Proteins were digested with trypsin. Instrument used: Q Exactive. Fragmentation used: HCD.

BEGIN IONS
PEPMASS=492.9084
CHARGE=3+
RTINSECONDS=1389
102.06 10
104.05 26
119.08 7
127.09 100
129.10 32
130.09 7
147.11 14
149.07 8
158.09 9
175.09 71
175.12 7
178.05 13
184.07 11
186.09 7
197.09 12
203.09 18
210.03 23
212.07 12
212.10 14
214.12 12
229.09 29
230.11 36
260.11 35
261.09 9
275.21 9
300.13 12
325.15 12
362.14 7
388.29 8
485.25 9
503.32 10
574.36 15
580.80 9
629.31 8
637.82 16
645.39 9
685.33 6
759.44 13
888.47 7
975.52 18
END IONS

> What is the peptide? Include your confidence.
#1 AMNNASENAADLKK (near certain, 99%)

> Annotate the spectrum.
147.11 is y1, 275.21 is y2, 388.29 is y3, 503.32 is y4, 574.36 is y5, 645.39 is y6, 759.44 is y7, 888.47 is y8, 975.52 is y9, 580.80 is y11++, 637.82 is y12++, 203.09 is b2, 129.10 is y1-H2O, 130.09 is y1-NH3, 629.31 is y12-NH3++, 175.09 is a2, 300.13 is int. NNA, 102.06 is immonium E, 104.05 is immonium M